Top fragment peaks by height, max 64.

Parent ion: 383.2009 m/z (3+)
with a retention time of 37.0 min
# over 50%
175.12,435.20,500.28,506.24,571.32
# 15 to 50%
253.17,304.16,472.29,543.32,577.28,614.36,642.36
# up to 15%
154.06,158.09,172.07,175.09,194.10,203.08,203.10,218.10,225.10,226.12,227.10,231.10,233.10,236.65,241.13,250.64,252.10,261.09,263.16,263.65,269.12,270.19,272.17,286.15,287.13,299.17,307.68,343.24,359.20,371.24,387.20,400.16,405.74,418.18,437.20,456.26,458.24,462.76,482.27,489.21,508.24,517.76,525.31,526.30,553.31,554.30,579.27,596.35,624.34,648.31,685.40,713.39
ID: IRTEAAAMER (prob. 0.99)
Modifications: none; Precursor mass error: -0.6 ppm; Bond coverage: 9 of 9; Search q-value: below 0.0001; Neutral mass: 1146.581 Da; Stretches of unproven order: none
Annotated peaks: y_1-NH3+ (158.09); internal AM-CO (175.09); y_1+ (175.12); internal AM (203.08); internal TE-CO (203.10); y_3++ (218.10); internal TE (231.10); internal ME-CO (233.10); b_4++ (250.64); b_2-NH3+ (253.17); internal ME (261.09); b_2+ (270.19); y_2-H2O+ (286.15); y_2-NH3+ (287.13); y_2+ (304.16); a_3+ (343.24); b_3+ (371.24); internal RTE (387.20); y_3-NH3+ (418.18); y_3+ (435.20); internal RTEA (458.24); a_4+ (472.29); b_4-H2O+ (482.27); y_4-NH3+ (489.21); b_4+ (500.28); y_4+ (506.24); y_9++ (517.76); a_5+ (543.32); b_5-H2O+ (553.31); b_5+ (571.32); y_5+ (577.28); a_6+ (614.36); b_6-H2O+ (624.34); b_6+ (642.36); y_6+ (648.31); a_7+ (685.40); b_7+ (713.39)

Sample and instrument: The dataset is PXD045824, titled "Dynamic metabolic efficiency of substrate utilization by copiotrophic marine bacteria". The study's record names Alteromonas macleodii and Ruegeria pomeroyi DSS-3. Sample details: strain: DSS-3; material: cells; medium: glucose + acetate. The digestion used trypsin. MS/MS acquired on Orbitrap Fusion.